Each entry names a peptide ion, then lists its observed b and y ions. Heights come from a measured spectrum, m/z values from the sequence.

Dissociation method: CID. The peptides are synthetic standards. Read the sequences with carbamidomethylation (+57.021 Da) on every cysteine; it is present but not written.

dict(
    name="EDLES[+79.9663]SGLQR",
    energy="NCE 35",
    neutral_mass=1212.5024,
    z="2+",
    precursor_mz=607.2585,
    peaks=[(175.119, 0.130, "y(1)"), (245.077, 0.190, "b(2)"), (280.661, 0.060, "y(5)++"), (303.178, 0.470, "y(2)"), (358.161, 0.120, "b(3)"), (364.160, 0.010, "y(6)++"), (416.262, 0.210, "y(3)"), (428.682, 0.310, "y(7)++"), (473.283, 0.600, "y(4)"), (485.224, 0.520, "y(8)++"), (487.203, 0.340, "b(4)"), (542.737, 0.430, "y(9)++"), (560.315, 0.430, "y(5)"), (654.202, 0.040, "b(5)"), (727.313, 1.000, "y(6)"), (741.234, 0.120, "b(6)"), (798.255, 0.030, "b(7)"), (856.356, 0.300, "y(7)"), (911.339, 0.030, "b(8)"), (969.440, 0.150, "y(8)"), (1039.398, 0.140, "b(9)"), (1084.467, 0.030, "y(9)")]
)

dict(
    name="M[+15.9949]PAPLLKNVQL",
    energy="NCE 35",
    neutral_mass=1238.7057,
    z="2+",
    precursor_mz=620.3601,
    peaks=[(245.095, 0.824, "b(2)"), (260.160, 0.118, "y(2)"), (316.133, 0.333, "b(3)"), (359.229, 0.039, "y(3)"), (441.249, 0.039, "b(8)++"), (462.797, 0.059, "y(8)++"), (473.272, 0.157, "y(4)"), (490.784, 0.098, "b(9)++"), (498.316, 0.412, "y(9)++"), (526.269, 0.098, "b(5)"), (546.842, 0.235, "y(10)++"), (554.813, 1.000, "b(10)++"), (601.367, 0.177, "y(5)"), (639.353, 0.118, "b(6)"), (714.451, 0.078, "y(6)"), (767.448, 0.039, "b(7)"), (827.535, 0.020, "y(7)"), (881.491, 0.020, "b(8)"), (924.588, 0.980, "y(8)"), (980.560, 0.314, "b(9)"), (995.625, 0.098, "y(9)"), (1092.678, 0.039, "y(10)"), (1108.618, 0.039, "b(10)")]
)

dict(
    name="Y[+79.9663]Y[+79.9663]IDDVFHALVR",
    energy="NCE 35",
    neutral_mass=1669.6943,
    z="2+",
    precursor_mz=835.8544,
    peaks=[(274.187, 0.070, "y(2)"), (387.271, 0.130, "y(3)"), (458.309, 0.250, "y(4)"), (478.769, 0.020, "y(8)++"), (487.067, 0.450, "b(2)"), (536.283, 0.010, "y(9)++"), (592.825, 0.170, "y(10)++"), (595.367, 0.450, "y(5)"), (600.151, 0.200, "b(3)"), (607.204, 0.040, "b(8)++"), (642.722, 0.050, "b(9)++"), (699.264, 0.280, "b(10)++"), (714.340, 0.110, "y(11)++"), (715.178, 0.290, "b(4)"), (742.436, 1.000, "y(6)"), (748.799, 0.110, "b(11)++"), (841.504, 0.260, "y(7)"), (929.273, 0.180, "b(6)"), (956.531, 0.360, "y(8)"), (1071.558, 0.410, "y(9)"), (1076.341, 0.110, "b(7)"), (1184.642, 0.190, "y(10)"), (1213.400, 0.330, "b(8)"), (1284.437, 0.190, "b(9)"), (1397.521, 0.220, "b(10)"), (1427.672, 0.410, "y(11)"), (1496.590, 0.440, "b(11)")]
)

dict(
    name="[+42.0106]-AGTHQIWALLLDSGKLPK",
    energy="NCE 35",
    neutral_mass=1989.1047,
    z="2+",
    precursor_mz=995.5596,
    peaks=[(357.250, 0.080, "y(3)"), (409.183, 0.160, "b(4)"), (485.345, 0.020, "y(4)"), (485.800, 0.040, "y(9)++"), (510.767, 0.020, "b(9)++"), (537.242, 0.900, "b(5)"), (542.366, 0.030, "y(5)"), (567.309, 0.070, "b(10)++"), (629.398, 0.590, "y(6)"), (650.326, 1.000, "b(6)"), (681.364, 0.010, "b(12)++"), (724.880, 0.080, "b(13)++"), (727.443, 0.150, "y(13)++"), (744.425, 0.350, "y(7)"), (817.438, 0.080, "b(15)++"), (836.405, 0.380, "b(7)"), (857.509, 0.310, "y(8)"), (860.001, 0.380, "y(15)++"), (873.981, 0.740, "b(16)++"), (907.442, 0.670, "b(8)"), (910.525, 0.080, "y(16)++"), (939.036, 0.080, "y(17)++"), (970.593, 0.430, "y(9)"), (1020.526, 0.620, "b(9)"), (1083.677, 0.270, "y(10)"), (1133.610, 0.560, "b(10)"), (1154.714, 0.470, "y(11)"), (1246.694, 0.230, "b(11)"), (1340.794, 0.880, "y(12)"), (1361.721, 0.340, "b(12)"), (1448.753, 0.070, "b(13)"), (1453.878, 0.370, "y(13)"), (1505.775, 0.050, "b(14)"), (1581.936, 0.130, "y(14)"), (1633.870, 0.160, "b(15)"), (1746.954, 0.220, "b(16)")]
)

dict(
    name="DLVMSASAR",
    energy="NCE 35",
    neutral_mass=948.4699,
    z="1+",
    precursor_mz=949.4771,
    peaks=[(328.187, 0.010, "b(3)"), (404.225, 0.010, "y(4)"), (617.296, 0.010, "b(6)"), (622.298, 0.030, "y(6)"), (704.328, 0.030, "b(7)"), (721.366, 0.030, "y(7)"), (775.365, 0.030, "b(8)"), (834.450, 1.000, "y(8)")]
)

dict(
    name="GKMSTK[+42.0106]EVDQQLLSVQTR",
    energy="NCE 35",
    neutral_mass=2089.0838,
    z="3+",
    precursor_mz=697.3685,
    peaks=[(276.167, 0.080, "y(2)"), (295.666, 0.020, "y(5)++"), (317.164, 0.030, "b(3)"), (352.208, 0.030, "y(6)++"), (404.196, 0.260, "b(4)"), (408.751, 0.030, "y(7)++"), (452.234, 0.050, "b(8)++"), (472.780, 0.040, "y(8)++"), (503.294, 0.360, "y(4)"), (505.244, 0.070, "b(5)"), (509.747, 0.050, "b(9)++"), (536.809, 0.070, "y(9)++"), (573.777, 0.110, "b(10)++"), (590.326, 1.000, "y(5)"), (594.323, 0.070, "y(10)++"), (637.806, 0.440, "b(11)++"), (643.857, 0.140, "y(11)++"), (675.349, 0.400, "b(6)"), (703.410, 0.650, "y(6)"), (708.378, 0.030, "y(12)++"), (750.890, 0.480, "b(13)++"), (793.431, 0.050, "y(13)++"), (794.406, 0.280, "b(14)++"), (804.392, 0.150, "b(7)"), (816.494, 0.390, "y(7)"), (843.940, 0.230, "b(15)++"), (887.471, 0.030, "y(15)++"), (903.460, 0.220, "b(8)"), (907.969, 0.240, "b(16)++"), (944.552, 0.120, "y(8)"), (952.991, 0.070, "y(16)++"), (958.493, 0.140, "b(17)++"), (1018.487, 0.090, "b(9)"), (1072.611, 0.020, "y(9)"), (1146.546, 0.040, "b(10)"), (1187.638, 0.040, "y(10)"), (1274.604, 0.030, "b(11)")]
)